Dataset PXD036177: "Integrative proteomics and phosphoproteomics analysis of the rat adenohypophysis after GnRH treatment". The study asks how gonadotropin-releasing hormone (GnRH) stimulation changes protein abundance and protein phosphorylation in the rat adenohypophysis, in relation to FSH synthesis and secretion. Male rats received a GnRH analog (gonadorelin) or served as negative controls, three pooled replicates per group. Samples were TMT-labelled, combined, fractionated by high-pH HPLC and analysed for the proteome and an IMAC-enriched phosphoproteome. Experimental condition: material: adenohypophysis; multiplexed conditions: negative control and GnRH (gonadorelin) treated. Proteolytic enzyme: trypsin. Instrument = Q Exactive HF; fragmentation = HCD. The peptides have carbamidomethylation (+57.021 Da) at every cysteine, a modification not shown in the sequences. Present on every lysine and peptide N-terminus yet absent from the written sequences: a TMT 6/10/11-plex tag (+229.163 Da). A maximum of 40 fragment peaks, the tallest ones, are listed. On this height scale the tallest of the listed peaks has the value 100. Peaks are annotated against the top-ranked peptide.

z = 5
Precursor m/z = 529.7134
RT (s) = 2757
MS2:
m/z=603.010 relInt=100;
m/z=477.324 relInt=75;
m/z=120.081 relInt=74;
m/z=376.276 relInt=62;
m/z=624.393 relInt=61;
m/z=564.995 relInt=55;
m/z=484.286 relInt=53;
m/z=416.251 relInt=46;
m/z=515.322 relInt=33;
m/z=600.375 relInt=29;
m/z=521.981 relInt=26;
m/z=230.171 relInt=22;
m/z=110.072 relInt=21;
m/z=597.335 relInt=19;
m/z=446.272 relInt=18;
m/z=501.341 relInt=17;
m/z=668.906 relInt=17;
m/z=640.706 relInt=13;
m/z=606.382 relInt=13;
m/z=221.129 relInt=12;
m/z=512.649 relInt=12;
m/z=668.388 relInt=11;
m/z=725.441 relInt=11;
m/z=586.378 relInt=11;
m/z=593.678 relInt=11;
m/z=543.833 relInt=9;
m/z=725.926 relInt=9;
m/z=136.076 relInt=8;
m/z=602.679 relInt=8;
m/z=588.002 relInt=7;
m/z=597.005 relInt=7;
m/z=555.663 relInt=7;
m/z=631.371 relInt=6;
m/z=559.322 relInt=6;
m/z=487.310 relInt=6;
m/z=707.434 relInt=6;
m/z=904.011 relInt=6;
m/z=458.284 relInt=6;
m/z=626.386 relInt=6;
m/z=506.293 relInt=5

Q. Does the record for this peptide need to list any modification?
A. Negative.

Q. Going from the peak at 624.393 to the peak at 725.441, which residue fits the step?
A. Here the gap is 101.048, a match for threonine (T) with its residue mass of 101.048.

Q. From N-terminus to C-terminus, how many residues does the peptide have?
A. It has 17 residues.

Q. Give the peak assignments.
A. 376.276 y1, 477.324 y2, 624.393 y3, 725.441 y4, 515.322 b5++, 543.833 b6++, 600.375 b7++, 668.906 b8++, 446.272 b8+++, 725.926 b9++, 484.286 b9+++, 521.981 b10+++, 564.995 b11+++, 904.011 b12++, 603.010 b12+++, 640.706 b13+++, 606.382 y3-H2O, 707.434 y4-H2O, 586.378 int. IDK, 110.072 Imm-H, 120.081 Imm-F, 230.171 whole tag

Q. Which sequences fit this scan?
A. VIDKDGIHNLENITFTK (99%)

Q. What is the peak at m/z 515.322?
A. m/z 515.322 is assigned as b5++, that is, the first 5 residues (VIDKD), charge 2+.

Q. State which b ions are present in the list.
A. b5, b6, b7, b8, b9, b10, b11, b12 and b13.

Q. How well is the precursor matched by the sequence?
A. The m/z calculates to 529.7114, so the error is +3.8 ppm.